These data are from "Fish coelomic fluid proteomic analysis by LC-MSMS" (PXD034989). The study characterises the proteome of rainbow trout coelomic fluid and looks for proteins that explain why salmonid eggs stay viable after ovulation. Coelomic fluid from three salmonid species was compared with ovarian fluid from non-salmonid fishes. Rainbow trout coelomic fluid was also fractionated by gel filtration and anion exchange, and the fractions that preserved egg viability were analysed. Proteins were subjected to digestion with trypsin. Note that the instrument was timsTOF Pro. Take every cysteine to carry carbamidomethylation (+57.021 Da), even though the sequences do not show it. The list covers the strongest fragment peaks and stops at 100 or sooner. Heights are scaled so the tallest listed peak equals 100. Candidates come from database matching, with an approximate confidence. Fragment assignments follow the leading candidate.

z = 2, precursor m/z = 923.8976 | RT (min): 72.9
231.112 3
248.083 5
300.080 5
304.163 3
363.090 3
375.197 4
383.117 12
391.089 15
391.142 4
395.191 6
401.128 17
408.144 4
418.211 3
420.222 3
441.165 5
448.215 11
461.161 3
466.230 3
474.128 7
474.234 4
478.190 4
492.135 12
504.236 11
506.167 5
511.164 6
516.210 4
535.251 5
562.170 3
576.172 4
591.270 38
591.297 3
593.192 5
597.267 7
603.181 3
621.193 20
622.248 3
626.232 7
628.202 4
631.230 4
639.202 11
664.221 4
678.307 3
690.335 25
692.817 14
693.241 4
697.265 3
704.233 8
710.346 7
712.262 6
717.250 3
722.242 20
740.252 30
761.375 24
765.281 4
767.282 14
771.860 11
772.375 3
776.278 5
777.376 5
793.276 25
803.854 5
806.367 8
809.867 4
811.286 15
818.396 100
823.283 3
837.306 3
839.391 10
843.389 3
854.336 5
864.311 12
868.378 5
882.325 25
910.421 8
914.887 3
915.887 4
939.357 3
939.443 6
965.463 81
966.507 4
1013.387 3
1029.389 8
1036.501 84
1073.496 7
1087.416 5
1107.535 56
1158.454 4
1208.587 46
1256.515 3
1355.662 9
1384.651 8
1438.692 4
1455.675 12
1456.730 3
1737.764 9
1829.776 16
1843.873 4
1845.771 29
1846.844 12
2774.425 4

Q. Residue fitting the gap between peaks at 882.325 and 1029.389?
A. The separation is 147.064, consistent with phenylalanine (F) at residue mass 147.068.

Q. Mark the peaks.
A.
ion	m/z
y2 +ER	304.163
y3 +A	375.197
y4 +E	504.236
y5 +S	591.270
y6 +V	690.335
y7 +A	761.375
y8 +G	818.396
y9 +F	965.463
y10 +A	1036.501
y11 +A	1107.535
y12 +T	1208.587
y13 +F	1355.662
b3 +DDC	391.089
b4 +T	492.135
b5 +F	639.202
b6 +T	740.252
b7 +A	811.286
b8 +A	882.325
b9 +F	1029.389
b12 +GAV	1256.515
y9-H2O++	474.234
y14-H2O	1438.692
b4-H2O	474.128
b5-H2O	621.193
b6-H2O	722.242
b7-H2O	793.276
b8-H2O	864.311
a3	363.090
a8	854.336
precursor-H2O++	914.887

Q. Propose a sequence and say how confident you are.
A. DDCTFTAAFGAVSEAER
How sure: very high, 99%

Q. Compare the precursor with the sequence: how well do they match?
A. Calculated m/z 923.8992 implies an error of -1.8 ppm.